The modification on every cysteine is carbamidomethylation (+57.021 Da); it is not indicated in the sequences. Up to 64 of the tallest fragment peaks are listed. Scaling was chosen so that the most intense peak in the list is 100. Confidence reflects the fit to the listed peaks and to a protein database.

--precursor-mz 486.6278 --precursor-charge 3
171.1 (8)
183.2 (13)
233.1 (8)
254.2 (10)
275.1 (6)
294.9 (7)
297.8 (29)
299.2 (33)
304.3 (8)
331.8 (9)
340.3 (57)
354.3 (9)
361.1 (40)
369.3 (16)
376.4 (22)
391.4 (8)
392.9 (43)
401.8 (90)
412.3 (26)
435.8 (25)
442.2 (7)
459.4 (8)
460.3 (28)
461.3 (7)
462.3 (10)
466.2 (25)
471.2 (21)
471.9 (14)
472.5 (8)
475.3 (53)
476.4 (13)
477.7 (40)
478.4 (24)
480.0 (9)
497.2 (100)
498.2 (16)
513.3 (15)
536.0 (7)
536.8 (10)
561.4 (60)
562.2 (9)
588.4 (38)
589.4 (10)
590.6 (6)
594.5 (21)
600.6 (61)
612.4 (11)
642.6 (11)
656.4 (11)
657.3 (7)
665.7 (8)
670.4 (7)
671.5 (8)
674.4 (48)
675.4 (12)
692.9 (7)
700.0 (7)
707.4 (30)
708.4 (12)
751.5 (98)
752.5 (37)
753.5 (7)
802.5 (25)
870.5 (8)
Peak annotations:
b4: 497.2
y6: 751.5
y4: 475.3
y5: 588.4
y6 iso1: 752.5
b6: 707.4
b5(2+): 297.8
b7(2+): 435.8
y6(2+): 376.4
b3: 369.3
b4 iso1: 498.2
y4 iso1: 476.4
b6 iso1: 708.4
b11(2+): 656.4
y11-18(2+): 642.6
b2: 254.2
y5 iso1: 589.4
b6(2+): 354.3
b7: 870.5
y5(2+): 294.9
b9(2+): 536.0
y2: 275.1
Ranking:
1) RPDQPIYLSIKK, 0.99
Mods: none
Formula: C67H112N18O18
Calculated mass: 1456.8402 Da
Error: +14.6 ppm
Cleavages seen: 10 of 11
Observed mass: 1456.862 Da
Residues whose order the peaks leave open: R1-P2

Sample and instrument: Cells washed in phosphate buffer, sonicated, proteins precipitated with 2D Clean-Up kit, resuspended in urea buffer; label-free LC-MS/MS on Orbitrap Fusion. Recorded for this sample: organism: Azotobacter chroococcum; strain: NCIMB 8003; material: cells. The protease used was trypsin. The instrument was Orbitrap Fusion, and the fragmentation method was CID. Expect fragment mass errors of up to 0.5 m/z.